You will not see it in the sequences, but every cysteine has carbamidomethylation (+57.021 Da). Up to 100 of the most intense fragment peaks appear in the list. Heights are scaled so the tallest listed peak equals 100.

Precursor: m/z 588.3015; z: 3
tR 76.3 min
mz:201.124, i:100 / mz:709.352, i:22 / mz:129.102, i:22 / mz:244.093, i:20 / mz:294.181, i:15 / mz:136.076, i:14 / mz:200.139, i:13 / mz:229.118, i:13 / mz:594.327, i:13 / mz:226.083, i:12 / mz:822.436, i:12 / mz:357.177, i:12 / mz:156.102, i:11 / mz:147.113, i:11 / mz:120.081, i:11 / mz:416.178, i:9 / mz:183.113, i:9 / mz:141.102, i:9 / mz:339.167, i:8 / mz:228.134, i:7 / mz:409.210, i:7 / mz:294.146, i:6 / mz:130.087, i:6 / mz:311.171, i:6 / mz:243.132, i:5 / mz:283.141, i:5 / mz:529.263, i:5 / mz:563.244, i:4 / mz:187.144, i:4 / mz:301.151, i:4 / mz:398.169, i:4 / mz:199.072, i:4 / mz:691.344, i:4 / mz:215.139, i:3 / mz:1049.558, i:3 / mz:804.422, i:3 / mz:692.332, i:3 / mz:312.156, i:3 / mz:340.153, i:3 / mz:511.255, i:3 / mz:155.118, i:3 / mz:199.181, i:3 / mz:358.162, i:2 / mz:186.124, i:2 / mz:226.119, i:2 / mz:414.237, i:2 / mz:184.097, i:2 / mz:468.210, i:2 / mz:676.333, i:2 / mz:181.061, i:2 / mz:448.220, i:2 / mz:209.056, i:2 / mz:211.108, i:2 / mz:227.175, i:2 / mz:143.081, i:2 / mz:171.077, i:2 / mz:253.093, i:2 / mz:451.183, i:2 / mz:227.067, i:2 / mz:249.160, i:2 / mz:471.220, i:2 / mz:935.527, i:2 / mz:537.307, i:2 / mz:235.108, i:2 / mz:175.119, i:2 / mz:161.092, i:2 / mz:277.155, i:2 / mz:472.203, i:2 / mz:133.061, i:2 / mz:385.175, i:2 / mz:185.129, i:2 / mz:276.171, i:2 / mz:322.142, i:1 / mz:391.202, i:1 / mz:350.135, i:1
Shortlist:
1) DIENLENILN(+0.98)GKDFK: 99%
Molecular formula: C77H123N19O28; Theoretical neutral mass: 1761.8785 Da; Matched intensity: 74%; Bonds covered: 12 of 14; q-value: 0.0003; Protein: Uridylate kinase (TDE_2085, Q73KY2); Location: 212-226; Taxon: Treponema denticola
Annotated peaks: 201.124 is a2, 709.352 is y6, 129.102 is y1-H2O, 244.093 is int. EN, 294.181 is y2, 200.139 is int. NL-CO, 229.118 is b2, 594.327 is y5, 226.083 is int. EN-H2O, 822.436 is y7, 357.177 is int. IEN, 147.113 is y1, 120.081 is imm F, 416.178 is int. N(+0.98)GKD, 339.167 is int. IEN-H2O, 228.134 is int. NL, 409.210 is y3, 130.087 is y1-NH3, 243.132 is int. IE, 301.151 is int. N(+0.98)GK, 691.344 is y6-H2O, 215.139 is int. IE-CO, 1049.558 is y9, 804.422 is y7-H2O, 692.332 is y6-NH3, 340.153 is b3-H2O, 199.181 is int. IL-CO, 358.162 is b3, 186.124 is int. GK, 414.237 is int. LN(+0.98)GK, 448.220 is int. GKDF, 211.108 is b2-H2O, 227.175 is int. IL, 471.220 is int. NLEN, 935.527 is y8, 537.307 is y4, 277.155 is y2-NH3, 472.203 is b4, 276.171 is y2-H2O, 391.202 is y3-H2O

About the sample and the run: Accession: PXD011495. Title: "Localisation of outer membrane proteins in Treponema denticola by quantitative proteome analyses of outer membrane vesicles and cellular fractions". Organism of origin: Treponema denticola ATCC 35405. Sample conditions: strain: ATCC 35405. The proteins had been digested by trypsin. Acquired on Q Exactive with HCD.